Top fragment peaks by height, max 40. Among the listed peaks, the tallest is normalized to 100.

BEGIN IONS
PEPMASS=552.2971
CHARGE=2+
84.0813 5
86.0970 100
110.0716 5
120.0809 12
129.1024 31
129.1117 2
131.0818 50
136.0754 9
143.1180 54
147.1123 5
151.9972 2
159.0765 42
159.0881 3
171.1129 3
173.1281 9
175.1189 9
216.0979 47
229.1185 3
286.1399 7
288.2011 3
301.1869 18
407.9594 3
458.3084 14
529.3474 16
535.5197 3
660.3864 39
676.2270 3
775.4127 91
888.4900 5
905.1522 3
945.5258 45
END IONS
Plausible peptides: {"SAGIDMAAVLR": "secure, 99%"}
Chemical formula: C46H82N14O15S
Theoretical neutral mass: 1102.5805 Da
Mass error: -0.8 ppm
Explained intensity: 82%
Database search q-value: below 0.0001
Precursor neutral mass: 1102.580 Da
Stretches of unproven order: S1-A2, A8-V9
Peak identities: imm(L/I) (86.10), a2 (131.08), int GI-CO (143.12), b2 (159.08), int GI (171.11), y1 (175.12), b3 (216.10), int ID (229.12), int GID (286.14), y2 (288.20), y4 (458.31), y5 (529.35), y6 (660.39), y7 (775.41), y8 (888.49), y9 (945.53)

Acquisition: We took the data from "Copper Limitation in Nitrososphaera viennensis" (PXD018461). The sample comes from Nitrososphaera viennensis EN76. The sample: strain: EN76; material: cells; treatment: copper limitation (TETA chelator); time: 13 days; extract: TRIzol protein extract. The digesting enzyme was trypsin. MS used: Q Exactive Plus. Fragment peaks have been charge-reduced to 1+ wherever their charge could be determined.